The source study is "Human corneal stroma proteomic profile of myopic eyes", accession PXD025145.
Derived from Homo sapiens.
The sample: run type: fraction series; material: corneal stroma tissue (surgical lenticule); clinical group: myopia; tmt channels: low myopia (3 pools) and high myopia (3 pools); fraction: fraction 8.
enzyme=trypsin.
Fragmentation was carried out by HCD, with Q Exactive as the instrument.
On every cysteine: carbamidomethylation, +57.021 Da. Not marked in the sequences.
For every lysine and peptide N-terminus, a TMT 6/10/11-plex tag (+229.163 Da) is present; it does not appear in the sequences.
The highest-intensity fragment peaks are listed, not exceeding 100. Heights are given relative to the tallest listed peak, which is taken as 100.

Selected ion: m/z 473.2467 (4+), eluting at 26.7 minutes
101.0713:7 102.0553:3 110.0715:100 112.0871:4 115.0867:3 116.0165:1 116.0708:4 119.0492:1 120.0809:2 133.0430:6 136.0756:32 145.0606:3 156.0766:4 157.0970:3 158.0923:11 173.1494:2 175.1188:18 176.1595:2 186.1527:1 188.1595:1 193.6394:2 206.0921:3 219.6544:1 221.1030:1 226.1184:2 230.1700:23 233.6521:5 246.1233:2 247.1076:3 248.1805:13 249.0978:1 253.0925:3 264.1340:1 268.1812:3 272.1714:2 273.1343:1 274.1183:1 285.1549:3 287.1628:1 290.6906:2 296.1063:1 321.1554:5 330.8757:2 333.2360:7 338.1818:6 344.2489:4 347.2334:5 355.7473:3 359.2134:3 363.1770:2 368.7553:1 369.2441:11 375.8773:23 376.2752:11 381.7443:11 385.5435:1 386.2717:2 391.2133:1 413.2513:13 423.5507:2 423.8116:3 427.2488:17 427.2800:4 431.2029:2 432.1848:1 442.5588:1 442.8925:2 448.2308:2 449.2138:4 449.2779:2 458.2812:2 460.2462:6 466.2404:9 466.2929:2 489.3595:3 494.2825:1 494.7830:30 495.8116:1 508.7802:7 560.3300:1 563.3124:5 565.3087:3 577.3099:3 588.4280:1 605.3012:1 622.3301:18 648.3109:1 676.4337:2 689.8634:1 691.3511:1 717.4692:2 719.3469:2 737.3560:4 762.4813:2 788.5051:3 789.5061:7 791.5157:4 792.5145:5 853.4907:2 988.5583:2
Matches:
- RPPLCYHN[Deamidated]GVQYR - high
PTMs: deamidation on N8; Theoretical neutral mass: 1888.9569 Da; Precursor mass error: +0.4 ppm; Intensity explained: 55%; Organism: Homo sapiens; Precursor neutral mass: 1888.958 Da
Peak assignments: imm Q 101.0713; imm H 110.0715; imm R-NH3 112.0871; imm C(cam) 133.0430; imm Y 136.0756; internal GV 157.0970; y1-NH3 158.0923; y1 175.1188; b1++ 193.6394; intact tag 230.1700; b2-NH3++ 233.6521; internal HN[Deamidated] 253.0925; internal GVQ 285.1549; b3++ 290.6906; y2-NH3 321.1554; y2 338.1818; b4++ 347.2334; b1 386.2717; b8+++ 423.5507; b5++ 427.2488; b9+++ 442.5588; b9+++ isotope 442.8925; y3-H2O 448.2308; y3-NH3 449.2138; y3 466.2404; b2-NH3 466.2929; b6++ 508.7802; y4 565.3087; b7++ 577.3099; y5-NH3 605.3012; y5 622.3301; b4-NH3 676.4337; y6 737.3560; b5 853.4907